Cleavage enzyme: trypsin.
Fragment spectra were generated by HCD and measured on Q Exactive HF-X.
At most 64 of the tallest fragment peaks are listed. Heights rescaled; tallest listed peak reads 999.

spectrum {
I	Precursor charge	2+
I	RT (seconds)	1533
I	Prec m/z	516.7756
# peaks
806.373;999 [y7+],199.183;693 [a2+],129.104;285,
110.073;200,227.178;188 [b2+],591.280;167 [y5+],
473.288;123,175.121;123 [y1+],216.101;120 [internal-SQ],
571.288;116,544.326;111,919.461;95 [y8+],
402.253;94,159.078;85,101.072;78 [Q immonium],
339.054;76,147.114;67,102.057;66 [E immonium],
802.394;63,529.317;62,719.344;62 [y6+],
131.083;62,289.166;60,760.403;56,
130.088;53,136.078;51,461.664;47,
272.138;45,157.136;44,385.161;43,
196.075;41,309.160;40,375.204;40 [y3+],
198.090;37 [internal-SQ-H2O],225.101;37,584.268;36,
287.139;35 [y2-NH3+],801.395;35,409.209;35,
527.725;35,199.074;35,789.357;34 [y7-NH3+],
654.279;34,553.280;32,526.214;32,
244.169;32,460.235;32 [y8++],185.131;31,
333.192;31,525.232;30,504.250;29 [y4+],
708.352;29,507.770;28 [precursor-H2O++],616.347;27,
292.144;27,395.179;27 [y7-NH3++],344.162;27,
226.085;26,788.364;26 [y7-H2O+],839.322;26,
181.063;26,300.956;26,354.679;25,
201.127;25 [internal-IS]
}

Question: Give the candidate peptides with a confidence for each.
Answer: IISQSEAER
How sure: very high

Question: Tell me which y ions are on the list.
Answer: y1, y3, y4, y5, y6, y7 and y8.